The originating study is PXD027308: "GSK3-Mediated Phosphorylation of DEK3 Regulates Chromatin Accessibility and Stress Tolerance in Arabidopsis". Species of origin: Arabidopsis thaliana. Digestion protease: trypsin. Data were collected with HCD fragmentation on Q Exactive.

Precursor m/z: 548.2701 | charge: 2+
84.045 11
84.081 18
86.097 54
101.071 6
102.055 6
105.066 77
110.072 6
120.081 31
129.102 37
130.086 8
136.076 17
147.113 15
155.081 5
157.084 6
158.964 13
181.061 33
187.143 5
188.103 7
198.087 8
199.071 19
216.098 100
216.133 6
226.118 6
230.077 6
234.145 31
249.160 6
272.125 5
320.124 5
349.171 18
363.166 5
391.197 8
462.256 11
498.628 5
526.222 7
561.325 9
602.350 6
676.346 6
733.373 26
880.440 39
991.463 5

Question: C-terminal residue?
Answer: Lysine (K).

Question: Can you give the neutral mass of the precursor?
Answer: Taking the proton mass 1.00728 off the m/z and then multiplying by 2 gives 1094.526 Da.

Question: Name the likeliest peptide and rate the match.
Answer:
* SQFGDVIDSK, 99%

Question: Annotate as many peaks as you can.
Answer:
  147.113 y1 +K
  234.145 y2 +S
  349.171 y3 +D
  462.256 y4 +I
  561.325 y5 +V
  676.346 y6 +D
  733.373 y7 +G
  880.440 y8 +F
  216.098 b2 +SQ
  363.166 b3 +F
  129.102 y1-H2O
  130.086 y1-NH3
  216.133 y2-H2O
  198.087 b2-H2O
  199.071 b2-NH3
  188.103 a2
  272.125 GDV internal
  320.124 FGD internal
  84.045 imm. Q-NH3
  84.081 imm. K-NH3
  86.097 imm. L/I
  101.071 imm. Q
  120.081 imm. F

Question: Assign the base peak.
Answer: The identity of the m/z 216.098 peak is b2: the first 2 residues (SQ), charge 1+.

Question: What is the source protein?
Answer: Glycine-rich RNA-binding protein 8 (RBG8, Q03251), residues 27 to 36 (shared; other genes: 4).

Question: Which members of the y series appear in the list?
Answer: y1, y2, y3, y4, y5, y6, y7 and y8.

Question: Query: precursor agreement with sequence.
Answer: By calculation the m/z is 548.2695, which means an error of +1.1 ppm.